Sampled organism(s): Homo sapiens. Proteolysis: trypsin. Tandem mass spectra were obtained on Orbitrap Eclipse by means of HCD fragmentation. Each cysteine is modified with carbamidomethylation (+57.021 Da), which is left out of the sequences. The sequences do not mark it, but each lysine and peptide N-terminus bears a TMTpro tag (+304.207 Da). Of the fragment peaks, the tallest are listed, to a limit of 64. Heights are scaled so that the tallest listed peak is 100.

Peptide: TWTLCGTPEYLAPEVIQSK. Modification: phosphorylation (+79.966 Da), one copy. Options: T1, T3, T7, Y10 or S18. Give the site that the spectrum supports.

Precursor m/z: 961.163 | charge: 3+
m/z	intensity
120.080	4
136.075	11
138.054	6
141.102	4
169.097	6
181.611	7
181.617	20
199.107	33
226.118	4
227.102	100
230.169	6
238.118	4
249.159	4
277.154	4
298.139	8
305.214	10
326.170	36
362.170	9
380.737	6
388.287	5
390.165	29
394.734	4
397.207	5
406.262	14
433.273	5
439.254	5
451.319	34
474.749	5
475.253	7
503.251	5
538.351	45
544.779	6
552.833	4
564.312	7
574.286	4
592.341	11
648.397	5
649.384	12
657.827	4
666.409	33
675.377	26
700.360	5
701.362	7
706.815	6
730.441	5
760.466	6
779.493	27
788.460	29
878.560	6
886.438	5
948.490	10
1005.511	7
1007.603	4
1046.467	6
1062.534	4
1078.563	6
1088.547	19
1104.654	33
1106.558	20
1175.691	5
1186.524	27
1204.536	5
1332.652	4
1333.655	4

Modified at T3: TWT[+79.9663]LCGTPEYLAPEVIQSK. The assignment to T3 agrees with b1 at 406.262 and b2 at 592.341, while the assignment to T1 does not. Localization to T3 is in line with b4 at 886.438 and b5 at 1046.467; localization to T7 is not. The ion evidence from b4 at 886.438, b5 at 1046.467 and b7 at 1204.536 matches a modified T3 and not a modification on Y10.

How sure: 0.99
Ion assignments: 451.319 (y1), 538.351 (y2), 666.409 (y3), 779.493 (y4), 878.560 (y5), 1007.603 (y6), 1104.654 (y7), 552.833 (y7 2+), 1175.691 (y8), 406.262 (b1), 592.341 (b2), 886.438 (b4), 1046.467 (b5), 1204.536 (b7), 648.397 (y3-H2O), 649.384 (y3-NH3), 675.377 (b3-H3PO4), 788.460 (b4-H3PO4), 948.490 (b5-H3PO4), 1005.511 (b6-H3PO4), 1106.558 (b7-H3PO4), 1186.524 (b7-H2O), 1332.652 (b9-H3PO4), 141.102 (AP-CO internal), 169.097 (AP internal), 199.107 (TP internal), 227.102 (PE internal), 249.159 (YL-CO internal), 277.154 (YL internal), 298.139 (APE internal), 326.170 (PEV internal), 390.165 (PEY internal), 397.207 (APEV internal), 439.254 (PEVI internal), 503.251 (PEYL internal), 574.286 (PEYLA internal), 136.075 (Y immonium), 305.214 (tag ion), 1333.655 (b9-H3PO4 13C)